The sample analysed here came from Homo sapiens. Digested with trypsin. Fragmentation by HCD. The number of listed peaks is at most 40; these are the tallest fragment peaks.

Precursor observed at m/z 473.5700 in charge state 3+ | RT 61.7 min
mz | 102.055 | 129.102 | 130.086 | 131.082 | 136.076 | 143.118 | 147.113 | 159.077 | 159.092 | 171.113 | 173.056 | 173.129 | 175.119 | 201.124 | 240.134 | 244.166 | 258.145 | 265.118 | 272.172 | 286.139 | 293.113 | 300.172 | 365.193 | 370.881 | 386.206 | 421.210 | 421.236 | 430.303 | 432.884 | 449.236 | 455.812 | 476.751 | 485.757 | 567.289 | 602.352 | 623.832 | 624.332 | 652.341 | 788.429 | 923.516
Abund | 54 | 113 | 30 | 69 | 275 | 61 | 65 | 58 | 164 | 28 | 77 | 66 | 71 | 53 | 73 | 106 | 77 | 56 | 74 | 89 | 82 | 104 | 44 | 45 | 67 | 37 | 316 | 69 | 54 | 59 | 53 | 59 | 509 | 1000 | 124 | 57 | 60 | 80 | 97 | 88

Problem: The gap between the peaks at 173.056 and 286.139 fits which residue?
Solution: Gap: 113.083 | Match: leucine or isoleucine (L/I) | Residue mass: 113.084

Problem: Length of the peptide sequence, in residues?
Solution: Length: 12 residues.

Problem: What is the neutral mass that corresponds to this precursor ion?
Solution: The expression (m/z − 1.00728) × 3 evaluates to 1417.688 Da.

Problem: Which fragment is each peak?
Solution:
- E immonium, 102.055
- Y immonium, 136.076
- GL-CO internal, 143.118
- GL internal, 171.113
- b2+, 173.056
- y1+, 175.119
- a3+, 258.145
- YE-CO internal, 265.118
- y2+, 272.172
- b3+, 286.139
- YE internal, 293.113
- y5++, 300.172
- y7++, 421.236
- y8-H2O++, 476.751
- y8++, 485.757
- y9++, 567.289
- y10++, 623.832
- y10++ 13C, 624.332
- y11++, 652.341

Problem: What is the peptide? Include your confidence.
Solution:
1. N(deam)GLYEIENGRPR | 99%

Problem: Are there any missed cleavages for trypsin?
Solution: Missed cleavages: none.

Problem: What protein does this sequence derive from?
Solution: ADP-ribose pyrophosphatase, mitochondrial (NUDT9, Q9BW91), residues 137 to 148.

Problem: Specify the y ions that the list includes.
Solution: y1, y2, y5, y7, y8, y9, y10 and y11.